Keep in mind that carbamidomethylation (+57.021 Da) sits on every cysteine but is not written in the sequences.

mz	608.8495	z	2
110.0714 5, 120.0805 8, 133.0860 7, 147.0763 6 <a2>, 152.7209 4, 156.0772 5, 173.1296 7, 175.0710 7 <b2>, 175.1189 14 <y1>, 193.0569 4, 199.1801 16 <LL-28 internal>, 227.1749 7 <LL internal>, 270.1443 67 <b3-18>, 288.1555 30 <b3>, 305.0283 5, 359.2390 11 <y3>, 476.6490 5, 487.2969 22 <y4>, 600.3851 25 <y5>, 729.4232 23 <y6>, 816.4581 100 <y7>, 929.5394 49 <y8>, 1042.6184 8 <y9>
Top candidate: SSLLSEIQALR
Confidence in the match: firm
PTMs: none | Elemental formula: C52H93N15O18 | Theoretical neutral mass: 1215.6823 Da | Backbone bonds with an ion: 8 of 10 | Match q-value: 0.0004 | Measured neutral mass: 1215.684 Da | Residues whose order the peaks leave open: A9-L10

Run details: Taxonomy: Homo sapiens. Protease: trypsin. Instrument used: Q Exactive HF. Fragmentation used: HCD.